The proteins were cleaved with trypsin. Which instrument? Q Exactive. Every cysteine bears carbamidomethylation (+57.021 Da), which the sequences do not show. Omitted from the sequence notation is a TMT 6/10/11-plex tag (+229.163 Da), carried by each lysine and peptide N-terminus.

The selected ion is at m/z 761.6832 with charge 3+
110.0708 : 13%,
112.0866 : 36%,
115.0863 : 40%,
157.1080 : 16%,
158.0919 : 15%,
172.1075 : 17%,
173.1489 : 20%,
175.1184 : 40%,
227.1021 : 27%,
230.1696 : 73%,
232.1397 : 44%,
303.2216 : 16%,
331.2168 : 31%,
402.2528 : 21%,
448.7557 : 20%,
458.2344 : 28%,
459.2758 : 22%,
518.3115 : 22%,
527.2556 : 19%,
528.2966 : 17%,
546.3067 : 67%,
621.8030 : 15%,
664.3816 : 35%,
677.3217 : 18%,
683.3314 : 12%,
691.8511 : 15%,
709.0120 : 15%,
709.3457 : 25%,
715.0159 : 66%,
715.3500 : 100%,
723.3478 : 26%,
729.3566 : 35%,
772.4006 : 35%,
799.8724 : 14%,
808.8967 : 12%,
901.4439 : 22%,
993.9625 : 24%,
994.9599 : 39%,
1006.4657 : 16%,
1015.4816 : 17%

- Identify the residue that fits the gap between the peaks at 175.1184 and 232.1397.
  The gap equals 57.0213 and corresponds to glycine (G), which has a residue mass of 57.0215.

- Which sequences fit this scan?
  TAGSPEECGEVRRS(ph)PEGR
Confidence: high
Close rivals: none found

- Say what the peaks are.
  immonium R-17 112.0866, y1-18 157.1080, y1-17 158.0919, y1 175.1184, whole tag 230.1696, y2 232.1397, a1 303.2216, b1 331.2168, b2 402.2528, y4 458.2344, b3 459.2758, a4 518.3115, y5-98 527.2556, b4-18 528.2966, b4 546.3067, b6 772.4006, b7 901.4439

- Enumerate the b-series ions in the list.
  b1, b2, b3, b4, b6 and b7.

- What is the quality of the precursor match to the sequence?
  Theoretical m/z 761.6844; mass error -1.6 ppm.